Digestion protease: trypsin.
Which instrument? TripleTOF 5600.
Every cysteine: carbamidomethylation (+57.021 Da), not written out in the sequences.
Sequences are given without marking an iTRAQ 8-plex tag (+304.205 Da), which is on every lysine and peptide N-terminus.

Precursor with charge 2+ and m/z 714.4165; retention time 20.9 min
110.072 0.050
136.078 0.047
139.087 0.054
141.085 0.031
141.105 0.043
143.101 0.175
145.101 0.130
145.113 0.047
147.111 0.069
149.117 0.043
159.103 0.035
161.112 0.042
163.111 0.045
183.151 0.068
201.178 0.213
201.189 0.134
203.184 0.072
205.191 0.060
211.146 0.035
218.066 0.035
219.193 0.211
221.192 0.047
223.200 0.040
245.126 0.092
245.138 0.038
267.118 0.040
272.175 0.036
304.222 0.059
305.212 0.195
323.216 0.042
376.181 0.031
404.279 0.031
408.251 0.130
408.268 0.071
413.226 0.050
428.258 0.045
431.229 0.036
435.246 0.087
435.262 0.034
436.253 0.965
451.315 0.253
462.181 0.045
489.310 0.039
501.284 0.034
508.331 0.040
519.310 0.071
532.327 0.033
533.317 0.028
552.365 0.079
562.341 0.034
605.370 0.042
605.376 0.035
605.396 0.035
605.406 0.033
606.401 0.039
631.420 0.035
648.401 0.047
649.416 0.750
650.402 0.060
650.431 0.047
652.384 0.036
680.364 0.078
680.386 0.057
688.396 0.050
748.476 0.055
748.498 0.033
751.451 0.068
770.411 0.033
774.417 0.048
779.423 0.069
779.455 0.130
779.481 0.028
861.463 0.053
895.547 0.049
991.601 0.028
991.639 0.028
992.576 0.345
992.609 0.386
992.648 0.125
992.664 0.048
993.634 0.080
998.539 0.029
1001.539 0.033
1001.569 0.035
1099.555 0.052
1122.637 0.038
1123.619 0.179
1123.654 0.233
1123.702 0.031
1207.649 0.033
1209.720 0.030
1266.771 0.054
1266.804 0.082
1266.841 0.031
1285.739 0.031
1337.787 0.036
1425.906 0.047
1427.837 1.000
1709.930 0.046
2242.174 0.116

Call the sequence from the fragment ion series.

The precursor at m/z 714.4165, charge 2+, has a neutral mass of 1426.818 Da.

y series, read from the C-terminus, beginning at water plus a proton (19.018):
y1 451.315: +432.297 = K(+304.21)
y2 552.365: +101.050 = T
y3 649.416: +97.051 = P
y4 748.498: +99.082 = V
y5 895.547: +147.049 = F
y6 992.609: +97.062 = P
The last y ion falls 435.22 short of MH+, which corresponds to M with the terminal +304.21

The b series is read from the N-terminus and starts from a proton (1.007):
b1 436.253: +435.246 = M with the terminal +304.21
b3 680.364: +244.111 = perhaps F + P, or L/I + M (order unknown)

Peptide: MPFVPTK | calculated mass: 1426.847 Da.

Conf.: firm
Fragment matches: tag ion 305.212 | a1 408.251 | b1 436.253 | y1 451.315 | y2 552.365 | y3-18 631.420 | y3 649.416 | a3 652.384 | b3 680.364 | y4 748.498 | a4 751.451 | b4 779.455 | y5 895.547 | y6 992.609